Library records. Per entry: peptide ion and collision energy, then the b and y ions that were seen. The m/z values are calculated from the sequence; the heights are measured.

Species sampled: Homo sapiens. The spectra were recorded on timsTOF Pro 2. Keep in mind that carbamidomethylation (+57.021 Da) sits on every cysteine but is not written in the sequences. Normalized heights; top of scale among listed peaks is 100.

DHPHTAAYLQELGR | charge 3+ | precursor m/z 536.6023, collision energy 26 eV
253.0931 50 b2
330.1484 15 b6 2+
345.2245 52 y3
358.2085 6 y6 2+
447.1987 55 b8 2+
474.2671 69 y4
487.2048 68 b4
503.7407 80 b9 2+
567.7700 44 b10 2+
602.3256 96 y5
629.8306 31 y11 2+
632.2913 36 b11 2+
659.2896 34 b6
678.3569 66 y12 2+
715.4097 100 y6
730.3267 52 b7
878.4730 36 y7
893.3900 5 b8
949.5101 31 y8
1006.4741 51 b9
1020.5473 43 y9
1134.5327 32 b10

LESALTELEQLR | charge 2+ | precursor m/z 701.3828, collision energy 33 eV
243.1339 67 b2
401.2031 85 b4
615.3348 44 b6
658.3882 81 y5
744.3774 100 b7
787.4308 59 y6
857.4615 60 b8
888.4785 76 y7
1001.5626 89 y8
1159.6317 90 y10

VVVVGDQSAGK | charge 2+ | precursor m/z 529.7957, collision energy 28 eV
490.2620 77 y5
662.3104 59 y7
761.3788 46 y8
860.4472 100 y9
959.5156 55 y10

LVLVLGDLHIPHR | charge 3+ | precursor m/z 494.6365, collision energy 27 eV
312.1779 30 y2
326.2438 54 b3
409.2306 100 y3
472.7567 56 y8 2+
522.3147 43 y4
529.2987 49 y9 2+
578.8329 60 y10 2+
635.3749 82 y11 2+
659.3736 34 y5
772.4576 47 y6
887.4846 26 y7
944.5061 9 y8
1057.5901 38 y9
1156.6586 17 y10

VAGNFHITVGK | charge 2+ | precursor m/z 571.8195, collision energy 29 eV
303.2027 50 y3
342.1772 100 b4
404.2504 70 y4
626.3045 65 b6
654.3933 70 y6
739.3886 79 b7
801.4617 58 y7
840.4363 39 b8
915.5047 44 y8
939.5047 72 b9
972.5261 90 y9
1043.5632 80 y10

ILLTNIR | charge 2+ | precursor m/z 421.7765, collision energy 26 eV
227.1754 97 b2
402.2459 77 y3
441.3072 45 b4
503.2936 63 y4
616.3777 88 y5
729.4617 100 y6

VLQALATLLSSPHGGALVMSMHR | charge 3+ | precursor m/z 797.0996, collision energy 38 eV
312.1779 75 y2
341.2183 67 b3
412.2554 100 b4
525.3395 50 b5
530.2504 32 y4
596.3766 63 b6
598.2948 47 y11 2+
646.8212 73 y12 2+
690.3372 48 y13 2+
733.8532 77 y14 2+
790.3952 48 y15 2+
810.5084 33 b8
815.4698 5 b17 2+
846.9373 58 y16 2+
873.4434 60 y7
897.4611 42 y17 2+
923.5924 26 b9
932.9797 54 y18 2+
944.4805 27 y8
989.5217 75 y19 2+
1010.6245 13 b10
1025.0403 95 y20 2+
1058.5234 34 y10
1089.0696 64 y21 2+

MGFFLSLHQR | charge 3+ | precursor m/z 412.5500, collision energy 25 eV
303.1775 67 y2
450.7561 100 y7 2+
640.3525 47 y5
753.4366 57 y6
900.5050 65 y7

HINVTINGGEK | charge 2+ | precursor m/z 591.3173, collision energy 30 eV
251.1503 65 b2
678.3933 100 b6
718.3730 53 y7
817.4414 57 y8
931.4843 74 y9
1035.5217 78 b10
1044.5684 25 y10

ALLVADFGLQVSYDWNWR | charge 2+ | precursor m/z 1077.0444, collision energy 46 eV
298.2125 100 b3
397.2809 39 b4
475.2412 34 y3
661.3205 29 y4
730.4134 33 b7
900.5189 32 b9
1026.4427 22 y7
1125.5112 31 y8
1127.6459 34 b11
1253.5698 18 y9
1366.6538 11 y10
1423.6753 26 y11
1685.7706 22 y13

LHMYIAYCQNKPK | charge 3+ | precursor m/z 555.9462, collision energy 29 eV
251.1503 70 b2
372.2605 47 y3
382.1907 54 b3
387.7000 91 y6 2+
486.3035 36 y4
545.2541 53 b4
614.3621 73 y5
642.8239 76 y10 2+
658.3381 49 b5
708.3441 100 y11 2+
729.3752 40 b6
774.3927 73 y6
892.4386 34 b7
937.4560 47 y7
1008.4931 6 y8

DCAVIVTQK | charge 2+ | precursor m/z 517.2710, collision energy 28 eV
276.0649 100 b2
475.2875 93 y4
559.2545 86 b5
588.3715 67 y5
658.3229 65 b6
687.4399 55 y6
758.4771 81 y7

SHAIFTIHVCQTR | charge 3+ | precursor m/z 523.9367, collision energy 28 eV
225.0982 40 b2
296.1353 82 b3
400.6952 81 y6 2+
404.2252 33 y3
409.2194 40 b4
454.2429 65 b8 2+
457.2373 58 y7 2+
507.7611 53 y8 2+
556.2878 43 b5
564.2559 100 y4
581.2953 73 y9 2+
637.8373 59 y10 2+
657.3355 15 b6
663.3243 61 y5
673.3559 57 y11 2+
770.4196 33 b7
800.3832 75 y6
913.4672 25 y7
1014.5150 53 y8
1161.5834 34 y9

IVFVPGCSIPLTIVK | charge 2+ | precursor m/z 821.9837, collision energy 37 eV
360.2282 100 b3
459.2966 83 b4
670.4498 94 y6
783.5339 86 y7
1184.6708 57 y11
1283.7391 89 y12
1430.8076 56 y13